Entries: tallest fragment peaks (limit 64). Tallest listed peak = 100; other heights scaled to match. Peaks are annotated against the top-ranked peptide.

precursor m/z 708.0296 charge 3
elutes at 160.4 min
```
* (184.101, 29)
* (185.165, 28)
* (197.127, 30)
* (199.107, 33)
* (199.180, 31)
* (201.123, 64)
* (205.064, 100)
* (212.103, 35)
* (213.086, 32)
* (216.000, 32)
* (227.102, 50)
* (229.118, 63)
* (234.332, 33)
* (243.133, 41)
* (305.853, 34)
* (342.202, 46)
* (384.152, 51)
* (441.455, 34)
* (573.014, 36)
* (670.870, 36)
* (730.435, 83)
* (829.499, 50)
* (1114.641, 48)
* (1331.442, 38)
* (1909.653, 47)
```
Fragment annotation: 730.435 is y6, 829.499 is y7, 1114.641 is y10, 205.064 is b2, 342.202 is int LVE, 384.152 is int PNGD
Top candidate: GM[Oxidation]IFSGTSPNGDLVEIVELK, 60%

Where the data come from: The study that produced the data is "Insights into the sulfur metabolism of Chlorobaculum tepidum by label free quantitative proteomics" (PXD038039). Sample from Chlorobaculum tepidum TLS. Experimental condition: material: whole cell lysate; time: 40 hours post incubation. Peptides were generated by digestion with trypsin. Which fragmentation method? HCD.